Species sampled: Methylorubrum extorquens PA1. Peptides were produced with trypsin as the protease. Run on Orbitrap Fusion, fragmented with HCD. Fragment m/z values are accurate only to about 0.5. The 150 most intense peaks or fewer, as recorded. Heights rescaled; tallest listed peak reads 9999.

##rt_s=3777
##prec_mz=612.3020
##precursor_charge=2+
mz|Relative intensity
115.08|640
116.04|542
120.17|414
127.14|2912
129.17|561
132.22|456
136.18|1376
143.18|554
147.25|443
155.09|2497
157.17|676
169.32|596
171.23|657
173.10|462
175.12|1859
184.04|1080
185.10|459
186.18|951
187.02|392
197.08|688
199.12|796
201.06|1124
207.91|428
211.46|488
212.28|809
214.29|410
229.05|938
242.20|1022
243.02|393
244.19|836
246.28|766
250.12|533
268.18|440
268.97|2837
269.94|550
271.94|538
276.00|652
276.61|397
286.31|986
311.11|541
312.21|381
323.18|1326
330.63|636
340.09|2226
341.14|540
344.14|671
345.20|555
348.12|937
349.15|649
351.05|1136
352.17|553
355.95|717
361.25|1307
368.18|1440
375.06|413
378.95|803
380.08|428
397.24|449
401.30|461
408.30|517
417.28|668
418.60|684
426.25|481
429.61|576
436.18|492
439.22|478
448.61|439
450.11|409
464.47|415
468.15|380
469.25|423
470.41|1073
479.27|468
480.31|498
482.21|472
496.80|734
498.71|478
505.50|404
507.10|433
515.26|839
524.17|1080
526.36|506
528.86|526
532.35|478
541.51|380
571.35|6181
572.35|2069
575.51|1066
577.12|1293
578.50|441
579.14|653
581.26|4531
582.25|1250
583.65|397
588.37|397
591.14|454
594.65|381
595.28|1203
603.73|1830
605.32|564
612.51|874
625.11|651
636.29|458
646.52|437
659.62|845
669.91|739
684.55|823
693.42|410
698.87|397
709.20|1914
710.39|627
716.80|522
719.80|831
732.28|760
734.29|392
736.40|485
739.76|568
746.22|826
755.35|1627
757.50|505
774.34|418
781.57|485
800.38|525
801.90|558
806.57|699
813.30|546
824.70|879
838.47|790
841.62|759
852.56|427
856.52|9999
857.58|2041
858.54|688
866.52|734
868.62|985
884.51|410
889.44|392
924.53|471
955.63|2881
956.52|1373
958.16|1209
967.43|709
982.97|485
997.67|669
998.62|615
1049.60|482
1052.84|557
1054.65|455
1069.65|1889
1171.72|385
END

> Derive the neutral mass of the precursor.
Multiplying (m/z − 1.00728) by 2 gives a neutral mass of 1222.589 Da.

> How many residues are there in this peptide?
10 residues.

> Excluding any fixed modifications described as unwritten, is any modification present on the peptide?
None to report.

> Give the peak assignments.
y(1) +R	175.12
y(2) +W	361.25
y(3) +Y	524.17
y(4) +G	581.26
y(5) +Q	709.20
y(6) +F	856.52
y(7) +V	955.63
y(8) +N	1069.65
b(2) +GP	155.09
b(3) +N	268.97
b(4) +V	368.18
b(5) +F	515.26
b(9)	1049.60
b(4)-NH3	351.05
a(2)	127.14
a(4)	340.09
immonium F	120.17
immonium Y	136.18
y(4) M+1	582.25
y(5) M+1	710.39
y(6) M+1	857.58
y(7) M+1	956.52

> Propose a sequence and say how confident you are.
GPNVFQGYWR, confident, 99%

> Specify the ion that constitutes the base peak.
The peak at m/z 856.52 comes from y(6), that is, the last 6 residues (FQGYWR), charge 1+.

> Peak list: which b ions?
b2, b3, b4, b5 and b9.